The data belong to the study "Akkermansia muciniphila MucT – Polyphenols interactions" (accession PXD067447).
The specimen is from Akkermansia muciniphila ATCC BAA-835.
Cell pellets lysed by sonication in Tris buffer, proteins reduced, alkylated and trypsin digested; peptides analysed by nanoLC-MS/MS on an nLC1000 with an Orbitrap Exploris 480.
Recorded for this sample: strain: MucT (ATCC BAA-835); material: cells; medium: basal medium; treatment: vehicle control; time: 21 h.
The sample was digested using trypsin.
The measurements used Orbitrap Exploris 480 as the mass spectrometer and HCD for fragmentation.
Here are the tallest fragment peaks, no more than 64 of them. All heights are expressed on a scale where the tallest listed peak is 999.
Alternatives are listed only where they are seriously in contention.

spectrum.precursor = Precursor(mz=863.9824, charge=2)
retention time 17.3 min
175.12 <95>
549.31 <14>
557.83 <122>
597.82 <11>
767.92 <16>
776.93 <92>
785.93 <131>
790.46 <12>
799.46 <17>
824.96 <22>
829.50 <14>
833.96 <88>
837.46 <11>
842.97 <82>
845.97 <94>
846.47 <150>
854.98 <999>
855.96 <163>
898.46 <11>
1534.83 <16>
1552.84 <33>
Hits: {"ELAALDRERQKLER": "probable, 90%"}
Mass error: +1.0 ppm; Intensity explained: 66%; Cleavages seen: 4 of 13; Protein: Small ribosomal subunit protein uS2 (rpsB, B2UPX6); Location: 133-146; Precursor neutral mass: 1725.950 Da; Order taken from the database: L2-D6, R7-E8, R9-E13
Fragment matches: 175.12 is y(1), 829.50 is y(6), 557.83 is y(8)++, 799.46 is y(13)++, 898.46 is b(8), 1552.84 is b(13), 776.93 is b(13)++, 549.31 is y(8)-NH3++, 790.46 is y(13)-H2O++, 1534.83 is b(13)-H2O, 767.92 is b(13)-H2O++, 854.98 is precursor-H2O++